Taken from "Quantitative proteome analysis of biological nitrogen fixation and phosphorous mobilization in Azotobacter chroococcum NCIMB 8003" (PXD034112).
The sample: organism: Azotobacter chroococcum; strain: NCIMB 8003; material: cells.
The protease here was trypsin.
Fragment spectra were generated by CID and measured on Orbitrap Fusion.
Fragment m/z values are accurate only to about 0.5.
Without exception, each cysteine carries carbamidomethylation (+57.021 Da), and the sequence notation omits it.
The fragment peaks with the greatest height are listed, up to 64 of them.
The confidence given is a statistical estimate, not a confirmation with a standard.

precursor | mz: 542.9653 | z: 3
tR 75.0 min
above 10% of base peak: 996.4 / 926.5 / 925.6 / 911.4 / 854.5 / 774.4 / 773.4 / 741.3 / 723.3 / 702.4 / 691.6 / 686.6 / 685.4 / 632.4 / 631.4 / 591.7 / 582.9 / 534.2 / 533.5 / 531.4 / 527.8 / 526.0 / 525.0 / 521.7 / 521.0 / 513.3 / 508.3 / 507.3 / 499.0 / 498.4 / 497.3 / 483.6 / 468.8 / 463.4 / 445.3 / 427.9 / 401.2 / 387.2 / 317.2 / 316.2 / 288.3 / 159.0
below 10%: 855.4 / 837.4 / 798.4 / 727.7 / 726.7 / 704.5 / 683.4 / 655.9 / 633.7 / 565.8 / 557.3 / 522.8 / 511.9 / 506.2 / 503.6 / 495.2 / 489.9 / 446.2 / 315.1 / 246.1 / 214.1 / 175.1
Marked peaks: y1 +R (175.1) | y2 +A (246.1) | y3 +A (317.2) | y4 +Q (445.3) | y5 +W (631.4) | y5++ (316.2) | y6 +A (702.4) | y7 +A (773.4) | y7++ (387.2) | b2 +VN (214.1) | b7 (741.3) | b8 +I (854.5) | b8++ (427.9) | b9 +A (925.6) | b9++ (463.4) | b10 +A (996.4) | b11++ +W (591.7) | b12++ +Q (655.9) | b13++ +A (691.6) | b14++ +A (726.7) | y6-NH3 (685.4) | b10-H2O++ (489.9) | b11-H2O++ (582.9) | b10++ or b5 (499.0) | immonium W (159.0) | y4 13C (446.2) | y5 13C (632.4) | y6-NH3 13C (686.6) | y7 13C (774.4) | b8 13C (855.4) | b9 13C (926.5)
Likeliest peptide: VNGIDELIAAWQAAR (99%)
Modified residues: none
Matched intensity: 52%
Bonds covered: 9 of 14
Measured neutral mass: 1625.874 Da
Order taken from the database: V1-N2, G3-L7